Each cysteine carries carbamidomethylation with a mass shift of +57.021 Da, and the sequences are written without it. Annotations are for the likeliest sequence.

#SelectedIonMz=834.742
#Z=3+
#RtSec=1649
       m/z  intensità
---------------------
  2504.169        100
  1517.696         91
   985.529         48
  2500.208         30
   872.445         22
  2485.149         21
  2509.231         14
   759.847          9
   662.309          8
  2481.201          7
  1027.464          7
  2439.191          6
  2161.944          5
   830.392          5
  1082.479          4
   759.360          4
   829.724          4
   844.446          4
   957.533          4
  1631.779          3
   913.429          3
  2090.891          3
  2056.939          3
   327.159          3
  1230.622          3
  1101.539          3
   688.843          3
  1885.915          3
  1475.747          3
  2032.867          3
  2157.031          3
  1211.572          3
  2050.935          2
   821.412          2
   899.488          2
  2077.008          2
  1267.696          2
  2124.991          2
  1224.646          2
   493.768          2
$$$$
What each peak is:
mz,ion
662.309,b5
688.843,b11^2
759.360,b6
830.392,b14-H2O^2
844.446,a7
872.445,b7
957.533,a8
985.529,b8
1027.464,y9
1475.747,b12
1517.696,y13
Sequences that fit:
- RFPTCPLIPM[+15.9949]FVDSDTVSEFK [90%]
Modified residues: oxidation on M10
Formula: C113H172N26O34S2
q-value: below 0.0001
Species: Mus musculus
Residues whose order the peaks leave open: R1-C5, P9-F11, D13-K21

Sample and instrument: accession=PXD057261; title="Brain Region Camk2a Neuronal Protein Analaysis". The sample material stems from Mus musculus. Proteins were proteolysed with trypsin. Run on timsTOF Pro.